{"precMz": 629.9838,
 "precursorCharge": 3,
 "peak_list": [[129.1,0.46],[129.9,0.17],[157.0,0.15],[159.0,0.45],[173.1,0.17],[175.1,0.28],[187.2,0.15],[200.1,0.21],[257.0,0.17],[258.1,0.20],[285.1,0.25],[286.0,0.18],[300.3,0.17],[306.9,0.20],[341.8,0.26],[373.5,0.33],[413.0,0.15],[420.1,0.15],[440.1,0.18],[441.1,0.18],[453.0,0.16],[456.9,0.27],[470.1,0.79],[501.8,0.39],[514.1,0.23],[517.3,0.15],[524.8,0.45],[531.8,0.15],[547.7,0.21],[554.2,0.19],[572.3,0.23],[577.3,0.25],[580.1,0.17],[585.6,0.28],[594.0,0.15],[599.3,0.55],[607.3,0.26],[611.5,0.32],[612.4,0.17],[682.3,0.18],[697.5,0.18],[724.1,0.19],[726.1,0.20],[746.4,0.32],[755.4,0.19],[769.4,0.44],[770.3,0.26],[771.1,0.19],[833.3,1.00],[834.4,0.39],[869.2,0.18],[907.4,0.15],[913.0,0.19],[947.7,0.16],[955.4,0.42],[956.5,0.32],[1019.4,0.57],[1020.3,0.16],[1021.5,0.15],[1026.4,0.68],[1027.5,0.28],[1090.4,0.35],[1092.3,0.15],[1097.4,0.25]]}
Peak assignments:
ion	m/z
y7	833.3
y4	470.1
y8	1019.4
y5	599.3
a2	129.1
imm. W	159.0
y7+i	834.4
y9	1090.4
y3 or y6(2+)	373.5
y6	746.4
y1	175.1
b3	285.1
b10	869.2
y5(2+)	300.3
a3 or y2-17	257.0
y8+i	1020.3
y3(2+)	187.2
b2	157.0
b5	413.0
Rank 1: GVQGASNLAAWSM[+15.9949]EPVVR
Chance of being right: 99%
Alternative assignments: -
Theoretical neutral mass: 1886.9309 Da
Mass error: -0.7 ppm
Intensity explained: 40%

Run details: Species listed for the study: Rattus norvegicus and Mus musculus. Immunoprecipitation, SDS-PAGE with Coomassie stain; interactome lanes cut into seven slices or single protein bands excised; in-gel trypsin digestion, C18 desalting; LC-MS/MS on Orbitrap Elite and Orbitrap Fusion Lumos. The fragment scans are low resolution (about ±0.5 m/z).